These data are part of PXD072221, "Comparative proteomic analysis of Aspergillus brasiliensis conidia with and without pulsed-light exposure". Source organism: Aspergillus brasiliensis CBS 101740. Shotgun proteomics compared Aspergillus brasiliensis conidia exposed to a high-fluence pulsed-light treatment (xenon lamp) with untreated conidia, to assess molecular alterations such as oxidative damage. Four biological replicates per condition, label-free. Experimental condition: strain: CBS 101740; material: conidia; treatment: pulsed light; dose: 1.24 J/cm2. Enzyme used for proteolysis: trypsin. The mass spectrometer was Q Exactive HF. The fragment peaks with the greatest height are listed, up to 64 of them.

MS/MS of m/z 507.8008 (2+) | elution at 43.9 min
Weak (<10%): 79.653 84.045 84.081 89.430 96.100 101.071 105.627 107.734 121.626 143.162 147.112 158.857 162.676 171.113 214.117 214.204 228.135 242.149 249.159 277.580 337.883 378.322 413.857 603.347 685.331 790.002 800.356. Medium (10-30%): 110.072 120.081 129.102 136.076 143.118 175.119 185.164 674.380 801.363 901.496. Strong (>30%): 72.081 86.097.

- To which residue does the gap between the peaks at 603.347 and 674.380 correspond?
  The match is alanine (A): gap 71.033, residue mass 71.037.

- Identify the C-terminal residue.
  Arginine, i.e. R.

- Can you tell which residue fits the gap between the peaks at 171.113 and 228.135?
  The separation is 57.022, consistent with glycine (G) at residue mass 57.021.

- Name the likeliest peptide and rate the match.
  IGGIALSEVR
Estimated confidence: 99%

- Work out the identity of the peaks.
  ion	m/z
imm V	72.081
imm E-H2O	84.045
imm L/I	86.097
a2	143.118
b2	171.113
y1	175.119
b3	228.135
internal GIA	242.149
y5	603.347
y6	674.380
y9	901.496

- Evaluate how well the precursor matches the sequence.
  The computed m/z is 507.8007; the error is therefore +0.1 ppm.

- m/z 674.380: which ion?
  Ion: y6. m/z: 674.380. Corresponds to the last 6 residues (ALSEVR), charge 1+.

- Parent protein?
  NADP-dependent oxidoreductase domain-containing protein (ASPBRDRAFT_55796, A0A1L9UHT0), residues 147 to 156.

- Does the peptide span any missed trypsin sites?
  None were missed.